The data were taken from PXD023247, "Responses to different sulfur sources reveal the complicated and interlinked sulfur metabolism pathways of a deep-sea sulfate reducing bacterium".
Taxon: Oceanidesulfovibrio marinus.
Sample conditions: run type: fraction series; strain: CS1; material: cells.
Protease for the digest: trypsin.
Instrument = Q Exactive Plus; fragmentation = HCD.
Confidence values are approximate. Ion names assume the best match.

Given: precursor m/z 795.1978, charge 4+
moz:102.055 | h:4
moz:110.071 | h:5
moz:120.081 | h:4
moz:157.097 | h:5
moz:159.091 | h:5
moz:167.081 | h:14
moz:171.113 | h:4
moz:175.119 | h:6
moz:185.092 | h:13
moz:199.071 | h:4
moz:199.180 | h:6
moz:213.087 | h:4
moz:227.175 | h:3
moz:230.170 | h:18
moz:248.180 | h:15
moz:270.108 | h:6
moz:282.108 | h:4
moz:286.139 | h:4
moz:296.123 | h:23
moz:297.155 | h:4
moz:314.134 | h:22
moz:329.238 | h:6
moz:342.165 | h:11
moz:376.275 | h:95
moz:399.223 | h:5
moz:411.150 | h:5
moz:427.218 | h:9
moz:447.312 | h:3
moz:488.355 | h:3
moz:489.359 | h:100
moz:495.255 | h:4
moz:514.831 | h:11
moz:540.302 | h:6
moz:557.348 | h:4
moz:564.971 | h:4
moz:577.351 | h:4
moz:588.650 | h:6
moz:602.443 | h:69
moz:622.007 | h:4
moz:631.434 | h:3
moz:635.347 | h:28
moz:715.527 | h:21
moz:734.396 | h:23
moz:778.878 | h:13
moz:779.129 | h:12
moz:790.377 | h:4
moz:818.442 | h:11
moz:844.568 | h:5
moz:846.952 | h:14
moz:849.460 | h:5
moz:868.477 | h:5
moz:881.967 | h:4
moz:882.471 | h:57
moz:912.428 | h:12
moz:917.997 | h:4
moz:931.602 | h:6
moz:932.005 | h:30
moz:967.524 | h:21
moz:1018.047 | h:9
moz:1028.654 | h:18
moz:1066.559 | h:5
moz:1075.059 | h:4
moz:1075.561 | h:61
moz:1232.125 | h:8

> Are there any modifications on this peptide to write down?
Modified: yes (a TMT 6/10/11-plex tag on the N-terminus, a TMT 6/10/11-plex tag on K6 and a TMT 6/10/11-plex tag on K23).

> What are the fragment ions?
y_1 at 376.275 | y_2 at 489.359 | y_3 at 602.443 | y_4 at 715.527 | y_5 at 844.568 | y_6 at 931.602 | y_7 at 1028.654 | y_7(2+) at 514.831 | b_2 at 540.302 | b_5 at 912.428 | b_6(2+) at 635.347 | b_8(2+) at 734.396 | b_10(2+) at 818.442 | b_11(2+) at 846.952 | b_12(2+) at 882.471 | b_13(2+) at 932.005 | b_14(2+) at 967.524 | b_15(2+) at 1018.047 | b_16(2+) at 1075.561 | b_19(2+) at 1232.125 | b_16-18(2+) at 1066.559 | internal PS-28 at 157.097 | internal PS-18 at 167.081 | internal AV at 171.113 | internal PS at 185.092 | internal IL-28 at 199.180 | internal DP at 213.087 | internal IL at 227.175 | internal TDP-18 at 296.123 | internal PAGA at 297.155 | internal TDP at 314.134 | internal PSEI at 427.218 | internal PTPAGA at 495.255 | Imm-E at 102.055 | Imm-F at 120.081 | tag ion at 230.170

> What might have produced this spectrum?
[TMT6plex]-YFEQDK[TMT6plex]PTPAGAVATDPSEILIK[TMT6plex] (prob. 99%)